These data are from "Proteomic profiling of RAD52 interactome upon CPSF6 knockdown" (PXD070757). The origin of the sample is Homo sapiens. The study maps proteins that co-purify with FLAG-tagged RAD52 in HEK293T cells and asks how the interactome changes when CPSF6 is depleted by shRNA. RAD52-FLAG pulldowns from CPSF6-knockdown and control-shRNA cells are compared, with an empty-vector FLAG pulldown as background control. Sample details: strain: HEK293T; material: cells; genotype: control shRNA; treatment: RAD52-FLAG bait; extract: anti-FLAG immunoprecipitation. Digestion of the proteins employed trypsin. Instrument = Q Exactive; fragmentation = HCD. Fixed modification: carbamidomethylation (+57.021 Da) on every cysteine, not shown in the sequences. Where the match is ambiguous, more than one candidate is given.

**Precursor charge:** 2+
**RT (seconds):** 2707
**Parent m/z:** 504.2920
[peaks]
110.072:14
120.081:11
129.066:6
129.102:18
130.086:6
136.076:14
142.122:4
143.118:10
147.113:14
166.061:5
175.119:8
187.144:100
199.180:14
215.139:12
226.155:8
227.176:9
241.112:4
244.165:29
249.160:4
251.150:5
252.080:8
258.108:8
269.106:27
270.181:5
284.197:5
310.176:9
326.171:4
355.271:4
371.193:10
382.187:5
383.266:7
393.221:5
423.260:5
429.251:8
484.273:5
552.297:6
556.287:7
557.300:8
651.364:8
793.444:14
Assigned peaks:
mz,ion
129.10,y1-H2O
130.09,y1-NH3
136.08,Imm-Y
147.11,y1
310.18,y2
371.19,b3
423.26,y3
484.27,b4
Interpretation: QIEITIYK (0.90)
Mods: none | Calculated mass: 1006.5699 Da | Error: -0.4 ppm | Observed mass: 1006.569 Da | Order not fixed by the main ion series: Q1-E3